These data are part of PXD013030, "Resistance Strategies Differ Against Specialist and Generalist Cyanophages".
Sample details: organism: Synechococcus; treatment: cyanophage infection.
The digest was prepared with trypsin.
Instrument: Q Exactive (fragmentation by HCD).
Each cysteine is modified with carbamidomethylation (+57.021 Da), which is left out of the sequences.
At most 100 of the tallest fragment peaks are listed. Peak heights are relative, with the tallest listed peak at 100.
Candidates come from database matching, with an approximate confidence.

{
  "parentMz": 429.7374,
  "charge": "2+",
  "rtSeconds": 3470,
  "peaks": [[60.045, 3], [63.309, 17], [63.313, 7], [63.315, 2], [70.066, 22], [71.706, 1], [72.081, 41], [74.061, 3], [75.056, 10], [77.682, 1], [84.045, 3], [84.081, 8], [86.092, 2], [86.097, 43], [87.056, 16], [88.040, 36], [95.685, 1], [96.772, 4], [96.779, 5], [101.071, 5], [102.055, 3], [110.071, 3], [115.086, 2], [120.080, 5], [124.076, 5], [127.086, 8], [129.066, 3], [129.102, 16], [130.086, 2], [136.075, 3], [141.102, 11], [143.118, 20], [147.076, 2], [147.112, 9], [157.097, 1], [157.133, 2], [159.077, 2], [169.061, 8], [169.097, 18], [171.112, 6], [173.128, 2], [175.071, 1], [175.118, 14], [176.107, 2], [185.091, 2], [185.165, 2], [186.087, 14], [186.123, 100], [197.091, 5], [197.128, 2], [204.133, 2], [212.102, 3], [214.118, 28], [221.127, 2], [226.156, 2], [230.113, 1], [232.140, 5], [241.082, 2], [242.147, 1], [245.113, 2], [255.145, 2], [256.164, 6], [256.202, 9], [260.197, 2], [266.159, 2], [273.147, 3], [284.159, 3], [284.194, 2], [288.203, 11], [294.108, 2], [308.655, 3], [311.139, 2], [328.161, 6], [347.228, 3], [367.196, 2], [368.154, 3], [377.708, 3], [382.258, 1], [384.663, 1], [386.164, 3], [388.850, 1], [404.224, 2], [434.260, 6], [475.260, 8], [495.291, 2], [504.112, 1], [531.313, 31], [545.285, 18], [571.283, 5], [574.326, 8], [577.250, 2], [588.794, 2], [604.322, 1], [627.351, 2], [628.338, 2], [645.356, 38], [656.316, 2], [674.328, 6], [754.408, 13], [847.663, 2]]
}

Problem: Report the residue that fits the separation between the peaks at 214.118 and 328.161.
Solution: Measured gap 114.043 versus residue mass 114.043: a match to asparagine (N).

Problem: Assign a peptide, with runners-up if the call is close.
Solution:
1. NVNPSSIK, 99%

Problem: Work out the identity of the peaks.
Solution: 147.112: y1 +K | 260.197: y2 +I | 347.228: y3 +S | 434.260: y4 +S | 531.313: y5 +P | 266.159: y5++ | 645.356: y6 +N | 214.118: b2 +NV | 328.161: b3 +N | 129.102: y1-H2O | 130.086: y1-NH3 | 627.351: y6-H2O | 197.091: b2-NH3 | 87.056: a1 | 186.123: a2 | 147.076: int. SS-CO | 157.097: int. PS-CO | 175.071: int. SS | 185.091: int. PS | 212.102: int. NP | 386.164: int. NPSS | 60.045: S immonium | 70.066: P immonium | 72.081: V immonium | 84.081: K-NH3 immonium | 86.097: L/I immonium

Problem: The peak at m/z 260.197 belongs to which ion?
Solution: That peak, m/z 260.197, is y2: the last 2 residues (IK), charge 1+.